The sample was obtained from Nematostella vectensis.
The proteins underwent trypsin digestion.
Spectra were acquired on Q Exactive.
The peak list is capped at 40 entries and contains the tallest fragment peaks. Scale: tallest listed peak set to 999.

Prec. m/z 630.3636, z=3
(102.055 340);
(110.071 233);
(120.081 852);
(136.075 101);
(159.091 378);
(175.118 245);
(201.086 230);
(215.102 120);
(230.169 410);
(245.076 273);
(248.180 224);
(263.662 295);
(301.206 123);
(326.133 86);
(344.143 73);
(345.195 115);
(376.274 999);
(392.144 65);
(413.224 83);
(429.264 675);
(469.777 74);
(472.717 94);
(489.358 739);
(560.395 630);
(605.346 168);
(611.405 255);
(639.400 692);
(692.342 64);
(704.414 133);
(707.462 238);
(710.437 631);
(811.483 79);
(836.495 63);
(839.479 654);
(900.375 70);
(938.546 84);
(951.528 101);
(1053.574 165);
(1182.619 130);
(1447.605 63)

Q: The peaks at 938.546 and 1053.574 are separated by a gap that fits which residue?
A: Difference 115.028, in line with aspartate (D) (residue mass 115.027).

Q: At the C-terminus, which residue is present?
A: K, lysine.

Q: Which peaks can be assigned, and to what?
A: 376.274 y(1), 120.081 immonium F, 489.358 y(2), 639.400 b(4), 429.264 b(2), 839.479 b(6), 710.437 b(5), 560.395 y(3), 230.169 tag ion, 102.055 immonium E, 245.076 int DE, 611.405 a(4), 707.462 y(4), 201.086 int AE, 1053.574 b(8), 1182.619 b(9), 301.206 b(1), 215.102 int VD, 951.528 y(6), 326.133 int EVD-H2O, 938.546 b(7), 811.483 a(6), 344.143 int EVD, 392.144 int DEF

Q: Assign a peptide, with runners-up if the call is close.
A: {"[+229.1629]-AQPLAEVDEFALK[+229.1629]": "99%"}

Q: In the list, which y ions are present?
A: y1, y2, y3, y4 and y6.

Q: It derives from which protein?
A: phosphoenolpyruvate mutase (NEMVEDRAFT_v1g189422, A7SG07), residues 116 to 128.

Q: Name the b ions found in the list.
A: b1, b2, b4, b5, b6, b7, b8 and b9.

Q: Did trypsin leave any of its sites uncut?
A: None.